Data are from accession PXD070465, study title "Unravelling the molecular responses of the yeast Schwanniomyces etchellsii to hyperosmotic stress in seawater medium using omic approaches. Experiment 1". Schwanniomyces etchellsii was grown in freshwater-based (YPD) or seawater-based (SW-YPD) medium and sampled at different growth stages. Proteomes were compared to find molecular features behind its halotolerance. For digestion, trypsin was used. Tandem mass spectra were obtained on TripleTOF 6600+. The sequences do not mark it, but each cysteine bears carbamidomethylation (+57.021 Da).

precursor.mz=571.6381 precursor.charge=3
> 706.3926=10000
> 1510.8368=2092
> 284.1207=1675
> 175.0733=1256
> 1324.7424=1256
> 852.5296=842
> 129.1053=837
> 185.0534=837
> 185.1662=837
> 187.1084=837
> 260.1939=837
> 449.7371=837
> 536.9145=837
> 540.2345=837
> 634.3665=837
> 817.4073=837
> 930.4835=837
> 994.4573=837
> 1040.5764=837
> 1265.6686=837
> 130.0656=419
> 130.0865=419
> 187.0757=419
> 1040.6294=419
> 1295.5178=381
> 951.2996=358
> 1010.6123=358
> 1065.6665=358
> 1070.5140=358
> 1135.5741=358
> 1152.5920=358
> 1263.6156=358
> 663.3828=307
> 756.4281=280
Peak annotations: 260.1939 = y2 | 852.5296 = y7 | 1040.5764 = y9 | 634.3665 = y11++ | 1324.7424 = y12 | 706.3926 = y13++ | 1510.8368 = y14 | 130.0865 = y1-NH3 | 185.0534 = b2-H2O | 284.1207 = b3-H2O | 175.0733 = a2 | 187.1084 = internal SV
Likeliest peptide: DSVSGNIGMHKDLVLK - good
Chemical formula: C73H125N21O24S; Theoretical neutral mass: 1711.8927 Da; Intensity explained: 64%; Backbone bonds with an ion: 7 of 15; Observed mass: 1711.892 Da; Order not fixed by the main ion series: D1-S2, N6-I7, G8-M9, H10-V14, L15-K16